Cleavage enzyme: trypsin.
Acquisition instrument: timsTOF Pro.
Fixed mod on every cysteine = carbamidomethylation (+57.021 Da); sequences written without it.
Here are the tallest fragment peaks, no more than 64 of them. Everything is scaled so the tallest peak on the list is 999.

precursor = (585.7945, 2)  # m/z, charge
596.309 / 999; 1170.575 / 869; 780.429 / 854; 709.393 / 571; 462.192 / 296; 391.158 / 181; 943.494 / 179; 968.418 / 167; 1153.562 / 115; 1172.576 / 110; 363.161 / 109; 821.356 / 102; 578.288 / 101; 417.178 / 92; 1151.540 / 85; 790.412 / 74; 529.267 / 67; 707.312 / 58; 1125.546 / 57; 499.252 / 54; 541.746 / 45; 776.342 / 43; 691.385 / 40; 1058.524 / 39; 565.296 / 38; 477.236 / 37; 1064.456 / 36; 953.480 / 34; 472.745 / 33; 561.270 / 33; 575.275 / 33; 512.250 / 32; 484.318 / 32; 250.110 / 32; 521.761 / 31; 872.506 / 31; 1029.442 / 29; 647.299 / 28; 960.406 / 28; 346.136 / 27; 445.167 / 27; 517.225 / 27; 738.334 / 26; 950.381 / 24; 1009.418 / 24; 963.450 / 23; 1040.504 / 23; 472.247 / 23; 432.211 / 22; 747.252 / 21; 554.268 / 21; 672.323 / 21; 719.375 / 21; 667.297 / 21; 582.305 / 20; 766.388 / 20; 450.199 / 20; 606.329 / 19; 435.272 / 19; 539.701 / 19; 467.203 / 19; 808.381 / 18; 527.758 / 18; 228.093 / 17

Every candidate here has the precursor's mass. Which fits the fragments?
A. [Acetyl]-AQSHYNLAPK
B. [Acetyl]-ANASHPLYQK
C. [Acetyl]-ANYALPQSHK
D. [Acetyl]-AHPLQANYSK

Answer: C
Counting the matched b and y ions gives 1 for A, 3 for B, 10 for C and 1 for D.

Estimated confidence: 0.99
Interpreted peaks: 228.093 is b2, 363.161 is a3, 391.158 is b3, 445.167 is b4-NH3, 462.192 is b4, 472.247 is y8++, 499.252 is y4, 529.267 is y9++, 575.275 is b5, 578.288 is y5-H2O, 596.309 is y5, 672.323 is b6, 691.385 is y6-H2O, 709.393 is y6, 780.429 is y7, 943.494 is y8, 1040.504 is y9-NH3, 1170.575 is precursor